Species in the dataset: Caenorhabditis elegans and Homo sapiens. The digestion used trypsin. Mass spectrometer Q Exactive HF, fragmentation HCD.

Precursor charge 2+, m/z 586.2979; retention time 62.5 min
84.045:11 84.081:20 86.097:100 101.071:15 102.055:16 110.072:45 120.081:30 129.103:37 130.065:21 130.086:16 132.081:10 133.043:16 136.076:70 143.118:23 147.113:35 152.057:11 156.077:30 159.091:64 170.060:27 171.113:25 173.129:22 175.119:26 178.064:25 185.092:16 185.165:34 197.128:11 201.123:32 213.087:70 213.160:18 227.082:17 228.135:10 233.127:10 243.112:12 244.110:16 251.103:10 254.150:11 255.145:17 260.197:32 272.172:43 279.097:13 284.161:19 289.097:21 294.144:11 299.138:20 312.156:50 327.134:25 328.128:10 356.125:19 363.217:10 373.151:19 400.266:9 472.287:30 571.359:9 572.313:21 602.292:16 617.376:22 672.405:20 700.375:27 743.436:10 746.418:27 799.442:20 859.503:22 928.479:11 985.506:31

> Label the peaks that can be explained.
- 159.09: imm. W
- 272.17: y(2)
- 985.51: y(9)
- 700.38: y(6)
- 175.12: y(1)
- 572.31: y(5)
- 799.44: y(7)
- 373.15: b(3)
- 255.15: y(2)-NH3
- 244.11: b(2)
- 102.06: imm. E
- 101.07: imm. Q
- 928.48: y(8)
- 84.05: imm. E-H2O

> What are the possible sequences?
WGEVQNSVPR
Match probability: 99%

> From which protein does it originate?
Alpha-actinin, sarcomeric (atn-1, Q23158, Caenorhabditis elegans), residues 636 to 645.

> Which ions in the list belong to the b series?
b2 and b3.